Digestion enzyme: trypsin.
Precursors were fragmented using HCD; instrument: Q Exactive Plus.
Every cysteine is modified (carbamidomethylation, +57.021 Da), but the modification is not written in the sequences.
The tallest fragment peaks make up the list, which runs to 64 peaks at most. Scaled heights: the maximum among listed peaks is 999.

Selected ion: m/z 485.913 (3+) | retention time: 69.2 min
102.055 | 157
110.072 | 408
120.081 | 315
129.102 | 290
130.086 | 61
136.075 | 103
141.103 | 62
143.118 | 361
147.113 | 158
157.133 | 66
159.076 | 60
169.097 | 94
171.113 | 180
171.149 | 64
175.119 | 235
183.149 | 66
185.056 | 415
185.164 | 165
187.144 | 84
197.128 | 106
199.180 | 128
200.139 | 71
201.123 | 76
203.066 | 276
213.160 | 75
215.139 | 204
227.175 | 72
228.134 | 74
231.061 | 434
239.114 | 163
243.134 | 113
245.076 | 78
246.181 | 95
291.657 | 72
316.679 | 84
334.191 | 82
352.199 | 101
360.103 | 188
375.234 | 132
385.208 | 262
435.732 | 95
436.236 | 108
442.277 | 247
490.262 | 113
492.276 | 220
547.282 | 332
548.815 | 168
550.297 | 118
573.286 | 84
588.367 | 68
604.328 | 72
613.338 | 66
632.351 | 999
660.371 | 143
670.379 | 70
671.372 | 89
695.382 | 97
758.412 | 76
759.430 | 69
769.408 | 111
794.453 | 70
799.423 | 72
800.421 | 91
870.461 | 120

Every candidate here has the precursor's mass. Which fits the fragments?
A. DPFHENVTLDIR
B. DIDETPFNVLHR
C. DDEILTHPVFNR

The answer is C, DDEILTHPVFNR. Count of matched b and y ions: 1 for A, 2 for B and 12 for C.

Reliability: 0.99
Peak labels:
  175.119 y1
  632.351 y5
  316.679 y5²⁺
  769.408 y6
  385.208 y6²⁺
  870.461 y7
  435.732 y7²⁺
  492.276 y8²⁺
  548.815 y9²⁺
  613.338 y10²⁺
  231.061 b2
  360.103 b3
  604.328 y10-H2O²⁺
  203.066 a2
  187.144 int. LT-CO
  197.128 int. PV
  199.180 int. IL-CO
  215.139 int. LT
  227.175 int. IL
  239.114 int. TH
  243.134 int. EI
  245.076 int. DE
  352.199 int. LTH
  102.055 immonium E
  110.072 immonium H
  120.081 immonium F